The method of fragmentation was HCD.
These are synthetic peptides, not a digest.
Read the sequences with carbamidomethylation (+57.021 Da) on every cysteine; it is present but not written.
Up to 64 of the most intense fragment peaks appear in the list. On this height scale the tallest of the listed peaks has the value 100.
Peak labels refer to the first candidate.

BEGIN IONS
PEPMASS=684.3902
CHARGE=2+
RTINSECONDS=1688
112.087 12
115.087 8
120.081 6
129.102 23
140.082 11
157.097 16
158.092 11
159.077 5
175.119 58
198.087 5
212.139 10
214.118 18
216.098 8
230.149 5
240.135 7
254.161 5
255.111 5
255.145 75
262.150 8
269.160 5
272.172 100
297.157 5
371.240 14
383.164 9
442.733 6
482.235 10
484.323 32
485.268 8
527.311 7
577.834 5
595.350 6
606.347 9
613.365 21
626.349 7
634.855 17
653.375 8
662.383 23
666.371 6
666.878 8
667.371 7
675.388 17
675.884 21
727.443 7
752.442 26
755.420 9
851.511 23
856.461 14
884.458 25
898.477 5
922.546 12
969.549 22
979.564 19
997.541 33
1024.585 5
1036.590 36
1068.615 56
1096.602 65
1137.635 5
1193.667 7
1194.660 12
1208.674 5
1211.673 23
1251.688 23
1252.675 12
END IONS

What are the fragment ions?
175.119 y1
272.172 y2
371.240 y3
484.323 y4
613.365 y5
527.311 y10 2+
577.834 y11 2+
1211.673 y12
606.347 y12 2+
634.855 y13 2+
157.097 b2
214.118 b3
755.420 b9
884.458 b10
442.733 b10 2+
997.541 b11
1096.602 b12
1193.667 b13
158.092 y1-NH3
254.161 y2-H2O
255.145 y2-NH3
595.350 y5-H2O
752.442 y6-NH3
851.511 y7-NH3
922.546 y8-NH3
979.564 y9-NH3
1036.590 y10-NH3
1137.635 y11-NH3
1194.660 y12-NH3
1251.688 y13-NH3
626.349 y13-NH3 2+
297.157 b4-H2O
482.235 b7-H2O
129.102 a2
856.461 a10
969.549 a11
1068.615 a12
675.388 parent-H2O 2+
675.884 parent-NH3 2+
159.077 internal-GT
198.087 internal-GGT-H2O
216.098 internal-GGT
112.087 Imm-R-NH3

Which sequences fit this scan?
VGGTGGAVRELVPR
Conf.: 99%

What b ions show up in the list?
b2, b3, b9, b10, b11, b12 and b13.

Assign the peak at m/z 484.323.
The signal at m/z 484.323 corresponds to y4, namely the last 4 residues (LVPR), charge 1+.

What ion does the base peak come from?
m/z 272.172, ion y2, the last 2 residues (PR), charge 1+.